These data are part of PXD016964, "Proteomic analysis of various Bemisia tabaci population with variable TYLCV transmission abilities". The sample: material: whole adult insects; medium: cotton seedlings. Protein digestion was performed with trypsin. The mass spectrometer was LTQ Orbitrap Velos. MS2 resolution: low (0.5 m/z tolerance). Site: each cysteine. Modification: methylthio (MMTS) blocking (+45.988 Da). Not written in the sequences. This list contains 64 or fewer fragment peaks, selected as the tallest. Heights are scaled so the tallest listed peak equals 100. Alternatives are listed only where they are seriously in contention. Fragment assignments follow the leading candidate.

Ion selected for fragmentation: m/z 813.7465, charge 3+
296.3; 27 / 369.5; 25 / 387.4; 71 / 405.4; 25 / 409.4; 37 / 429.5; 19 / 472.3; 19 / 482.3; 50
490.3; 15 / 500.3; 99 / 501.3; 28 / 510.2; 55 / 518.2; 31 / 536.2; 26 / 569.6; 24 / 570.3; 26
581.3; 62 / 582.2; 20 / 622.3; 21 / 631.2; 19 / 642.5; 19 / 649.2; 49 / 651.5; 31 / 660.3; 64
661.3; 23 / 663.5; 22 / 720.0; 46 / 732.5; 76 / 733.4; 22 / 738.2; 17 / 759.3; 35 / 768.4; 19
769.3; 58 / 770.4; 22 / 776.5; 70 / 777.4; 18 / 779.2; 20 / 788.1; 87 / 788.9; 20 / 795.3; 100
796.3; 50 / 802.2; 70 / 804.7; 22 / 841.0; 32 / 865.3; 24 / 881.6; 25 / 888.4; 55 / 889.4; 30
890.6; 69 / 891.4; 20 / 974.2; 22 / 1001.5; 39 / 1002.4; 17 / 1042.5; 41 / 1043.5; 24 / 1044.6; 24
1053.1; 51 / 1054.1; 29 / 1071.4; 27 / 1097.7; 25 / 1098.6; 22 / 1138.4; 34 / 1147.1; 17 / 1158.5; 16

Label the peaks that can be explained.
  788.1 y14^2
  776.5 b13^2
  890.6 b15^2
  660.3 y6
  888.4 y8
  1053.1 b18^2
  720.0 b12^2
  1042.5 y18^2
  1001.5 y9
  759.3 y7
  1138.4 y10
  841.0 b14^2
  651.5 b11^2
  518.2 b13^3
  889.4 y8 iso1
  569.6 y10^2
  865.3 b7
  661.3 y6 iso1
  974.2 y17^2
  622.3 b5
  1147.1 b20^2
  738.2 y19^3

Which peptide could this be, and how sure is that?
- NIQHEKDHIADHLEVPIDTSK [0.99]